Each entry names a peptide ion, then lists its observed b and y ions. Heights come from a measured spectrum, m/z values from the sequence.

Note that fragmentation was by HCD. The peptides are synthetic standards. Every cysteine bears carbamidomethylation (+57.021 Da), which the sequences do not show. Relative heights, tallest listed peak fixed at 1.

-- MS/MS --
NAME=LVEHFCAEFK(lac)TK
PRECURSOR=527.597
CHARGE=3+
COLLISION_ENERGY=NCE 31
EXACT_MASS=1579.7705
mass,Relative intensity,Ion
147.113,1.00,y1
213.160,0.59,b2
224.642,0.03,y3 2+
240.134,0.30,b4 2+
248.160,0.46,y2
298.176,0.06,y4 2+
342.202,0.08,b3
393.684,0.06,b6 2+
448.277,0.59,y3
478.231,0.12,y7 2+
479.261,0.18,b4
551.766,0.08,y8 2+
595.345,0.75,y4
626.330,0.19,b5
724.388,0.39,y5

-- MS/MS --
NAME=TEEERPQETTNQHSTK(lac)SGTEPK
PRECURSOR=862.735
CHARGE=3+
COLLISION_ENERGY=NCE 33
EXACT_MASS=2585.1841
mass,Relative intensity,Ion
147.113,0.13,y1
231.098,0.15,b2
244.166,1.00,y2
572.286,0.16,y10 2+
618.309,0.11,y6
645.284,0.10,b5
693.336,0.08,y12 2+
834.366,0.10,b14 2+
919.473,0.10,y8
984.948,0.13,b16 2+
999.438,0.13,b8
1006.505,0.42,y9
1143.564,0.20,y10
1172.020,0.25,b20 2+
1315.576,0.16,b11
1443.635,0.25,b12

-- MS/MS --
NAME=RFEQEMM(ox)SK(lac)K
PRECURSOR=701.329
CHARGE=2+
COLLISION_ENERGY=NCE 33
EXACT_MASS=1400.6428
mass,Relative intensity,Ion
147.113,1.00,y1
347.229,0.60,y2
433.219,0.17,b3
434.261,0.31,y3
561.278,0.08,b4
581.296,0.19,y4
690.321,0.38,b5
821.361,0.33,b6
968.396,0.13,b7
1055.428,0.19,b8
1255.545,0.20,b9

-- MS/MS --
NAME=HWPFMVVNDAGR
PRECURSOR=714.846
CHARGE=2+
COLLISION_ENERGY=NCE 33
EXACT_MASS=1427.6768
mass,Relative intensity,Ion
175.119,0.24,y1
303.178,0.18,y3
324.146,0.50,b2
418.204,0.02,y4
532.247,0.03,y5
631.316,0.07,y6
646.316,0.02,y11 2+
730.384,0.05,y7
861.425,0.06,y8
1008.493,0.05,y9
1105.546,1.00,y10
1291.625,0.06,y11

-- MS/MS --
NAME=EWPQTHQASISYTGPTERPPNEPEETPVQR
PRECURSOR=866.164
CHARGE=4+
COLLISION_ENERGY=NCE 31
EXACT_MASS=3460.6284
mass,Relative intensity,Ion
175.119,0.07,y1
303.178,0.01,y2
316.129,0.12,b2
413.182,0.02,b3
478.246,0.11,y8 2+
489.725,0.02,b8 2+
499.299,0.05,y4
533.241,0.02,b9 2+
541.241,0.01,b4
589.783,0.03,b10 2+
600.346,0.13,y5
625.978,0.04,y16 3+
633.299,0.03,b11 2+
644.985,0.01,y17 3+
678.668,0.02,y18 3+
696.841,0.06,y12 2+
729.389,0.06,y6
733.022,0.01,y19 3+
765.355,0.02,b13 2+
779.347,0.01,b6
793.865,0.02,b14 2+
839.413,0.07,y14 2+
852.417,0.01,y23 3+
889.937,0.13,y15 2+
907.406,0.03,b7
938.463,0.67,y16 2+
940.790,0.01,y25 3+
955.484,0.12,y8
966.974,1.00,y17 2+
974.472,0.02,y26 3+
978.443,0.09,b8
1017.498,0.59,y18 2+
1035.487,0.05,b18 2+
1049.509,0.17,y28 3+
1065.475,0.05,b9
1084.014,0.01,b19 2+
1084.527,0.01,y9
1099.030,0.13,y19 2+
1111.536,0.01,y29 3+
1142.546,0.30,y20 2+
1178.559,0.04,b10
1198.570,0.03,y10
1242.604,0.01,y22 2+
1254.083,0.01,b22 2+
1265.591,0.04,b11
1278.122,0.03,y23 2+
1295.623,0.02,y11
1342.151,0.01,y24 2+
1392.675,0.04,y12
1410.681,0.01,y25 2+
1431.652,0.01,b25 2+
1529.702,0.01,b13
1586.723,0.01,b14

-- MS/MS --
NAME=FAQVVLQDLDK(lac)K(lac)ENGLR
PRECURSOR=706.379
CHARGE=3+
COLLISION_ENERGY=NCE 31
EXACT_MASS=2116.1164
mass,Relative intensity,Ion
175.119,0.99,y1
219.113,0.22,b2
288.203,0.08,y2
345.224,1.00,y3
347.171,0.49,b3
394.717,0.04,y6 2+
446.240,0.32,b4
459.267,0.29,y4
494.775,0.07,y7 2+
545.308,0.22,b5
552.288,0.03,y8 2+
588.310,0.51,y5
608.830,0.01,y9 2+
666.344,0.05,y10 2+
730.373,0.08,y11 2+
786.451,0.05,b7
788.426,0.52,y6
836.449,0.02,y13 2+
901.478,0.14,b8
988.542,0.25,y7
1103.569,0.29,y8
1129.589,0.02,b10
1331.680,0.08,y10

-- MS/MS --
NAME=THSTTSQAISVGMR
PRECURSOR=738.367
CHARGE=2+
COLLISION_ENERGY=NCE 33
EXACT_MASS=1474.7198
mass,Relative intensity,Ion
175.119,0.08,y1
239.114,0.73,b2
326.146,0.14,b3
363.181,0.08,y3
427.194,0.03,b4
462.249,0.02,y4
549.281,0.10,y5
662.365,0.05,y6
687.843,0.09,y13 2+
733.403,0.10,y7
743.332,0.03,b7
814.369,0.02,b8
861.461,0.08,y8
948.493,0.17,y9
1049.541,0.21,y10
1150.589,0.33,y11
1237.620,1.00,y12

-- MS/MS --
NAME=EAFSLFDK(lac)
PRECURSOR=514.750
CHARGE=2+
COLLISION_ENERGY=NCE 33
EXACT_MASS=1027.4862
mass,Relative intensity,Ion
201.087,0.28,b2
334.161,0.91,y2
341.176,0.03,y5 2+
414.711,0.02,y6 2+
481.229,0.94,y3
594.313,0.56,y4
681.345,1.00,y5
828.414,0.45,y6
899.451,0.06,y7

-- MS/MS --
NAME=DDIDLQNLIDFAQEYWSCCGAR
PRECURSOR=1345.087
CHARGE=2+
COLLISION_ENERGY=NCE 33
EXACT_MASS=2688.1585
mass,Relative intensity,Ion
175.119,1.00,y1
231.061,0.44,b2
344.145,0.63,b3
459.172,0.96,b4

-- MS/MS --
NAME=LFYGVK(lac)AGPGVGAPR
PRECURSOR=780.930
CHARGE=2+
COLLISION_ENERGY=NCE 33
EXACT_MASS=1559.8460
mass,Relative intensity,Ion
175.119,0.05,y1
261.160,0.28,b2
272.172,0.15,y2
327.190,0.02,y7 2+
343.209,0.03,y3
400.230,0.21,y4
424.223,0.02,b3
481.245,0.11,b4
491.277,0.07,y10 2+
499.299,0.03,y5
540.812,0.02,y11 2+
556.320,0.02,y6
580.313,0.04,b5
650.854,0.02,y13 2+
653.373,0.34,y7
710.394,1.00,y8
780.429,0.02,b6
781.432,0.93,y9
851.466,0.02,b7
981.548,1.00,y10
1080.616,0.14,y11
1137.637,0.62,y12
1300.701,0.30,y13

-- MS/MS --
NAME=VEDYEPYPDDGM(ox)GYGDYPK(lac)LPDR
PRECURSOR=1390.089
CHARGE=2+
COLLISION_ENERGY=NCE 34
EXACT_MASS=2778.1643
mass,Relative intensity,Ion
175.119,0.45,y1
229.118,0.18,b2
344.145,0.50,b3
387.199,1.00,y3
500.283,0.26,y4
507.209,0.04,b4
700.399,0.05,y5
797.452,0.66,y6
942.409,0.06,y16 2+
960.515,0.94,y7
1075.542,0.07,y8
1132.563,0.28,y9
1295.627,0.09,y10
1352.648,0.22,y11
1883.812,0.08,y16